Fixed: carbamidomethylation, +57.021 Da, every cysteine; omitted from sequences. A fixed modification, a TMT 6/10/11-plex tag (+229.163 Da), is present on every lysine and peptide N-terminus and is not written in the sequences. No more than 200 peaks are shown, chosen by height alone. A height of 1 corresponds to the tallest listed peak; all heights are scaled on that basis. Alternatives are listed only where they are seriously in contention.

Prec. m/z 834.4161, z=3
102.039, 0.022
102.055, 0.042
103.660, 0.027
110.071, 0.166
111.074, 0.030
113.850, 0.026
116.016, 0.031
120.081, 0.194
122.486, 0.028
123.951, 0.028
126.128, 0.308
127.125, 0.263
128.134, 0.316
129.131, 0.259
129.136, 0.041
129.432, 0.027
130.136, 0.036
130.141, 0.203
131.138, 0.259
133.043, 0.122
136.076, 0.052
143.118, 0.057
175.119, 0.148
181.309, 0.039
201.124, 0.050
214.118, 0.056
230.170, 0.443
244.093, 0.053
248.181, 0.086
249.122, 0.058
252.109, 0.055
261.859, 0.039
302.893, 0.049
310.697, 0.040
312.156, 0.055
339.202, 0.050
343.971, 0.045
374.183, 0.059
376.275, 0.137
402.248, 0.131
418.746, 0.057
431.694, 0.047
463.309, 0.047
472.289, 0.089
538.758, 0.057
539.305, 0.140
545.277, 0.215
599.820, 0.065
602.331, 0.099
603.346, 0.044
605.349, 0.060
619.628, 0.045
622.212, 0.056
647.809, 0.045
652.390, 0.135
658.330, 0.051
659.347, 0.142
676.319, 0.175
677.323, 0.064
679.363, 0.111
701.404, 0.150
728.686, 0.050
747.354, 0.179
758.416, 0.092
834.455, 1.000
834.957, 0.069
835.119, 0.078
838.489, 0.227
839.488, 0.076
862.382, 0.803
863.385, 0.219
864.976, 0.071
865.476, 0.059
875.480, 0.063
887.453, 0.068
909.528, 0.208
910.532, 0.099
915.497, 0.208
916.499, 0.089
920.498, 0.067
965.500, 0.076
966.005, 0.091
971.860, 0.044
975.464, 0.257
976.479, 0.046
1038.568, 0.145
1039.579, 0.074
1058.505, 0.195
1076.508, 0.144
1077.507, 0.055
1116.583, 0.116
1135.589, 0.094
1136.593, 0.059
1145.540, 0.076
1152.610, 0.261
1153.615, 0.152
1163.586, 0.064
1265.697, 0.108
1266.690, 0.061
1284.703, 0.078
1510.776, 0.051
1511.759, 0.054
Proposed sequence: AEDMADLTCLNEASVLHNLR
Estimated confidence: 99%
Calculated monoisotopic mass: 2500.2253 Da
Precursor mass error: +0.5 ppm
Explained intensity: 58%
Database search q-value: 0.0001
Protein match: Myosin heavy chain 14 (MYH14, A0ABI8A7B1)
Location: 108-127
Species: Felis catus
Stretches of unproven order: A1-D3, S14-V15, N18-L19
Annotated peaks: 102.055 Imm-E; 110.071 Imm-H; 111.074 Imm-H iso1; 126.128 reporter ion; 127.125 reporter ion; 128.134 reporter ion; 129.131 reporter ion; 129.136 reporter ion; 130.136 reporter ion; 130.141 reporter ion; 131.138 reporter ion; 133.043 Imm-C(cam); 175.119 y1; 230.170 cleaved tag; 244.093 NE internal; 252.109 HN internal; 402.248 y3; 539.305 y4; 545.277 b3; 652.390 y5; 676.319 b4; 677.323 b4 iso1; 747.354 b5; 838.489 y7; 839.488 y7 iso1; 862.382 b6; 863.385 b6 iso1; 909.528 y8; 910.532 y8 iso1; 975.464 b7; 1038.568 y9; 1039.579 y9 iso1; 1058.505 b8-H2O; 1076.508 b8; 1077.507 b8 iso1; 1135.589 y10-NH3; 1136.593 y10-NH3 iso1; 1152.610 y10; 1153.615 y10 iso1; 1265.697 y11; 1266.690 y11 iso1

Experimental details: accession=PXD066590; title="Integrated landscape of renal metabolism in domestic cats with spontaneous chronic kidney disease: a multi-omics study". Sample source (organism): Felis catus. The peptides result from digestion with trypsin. What were the spectra measured on? Orbitrap Fusion Lumos.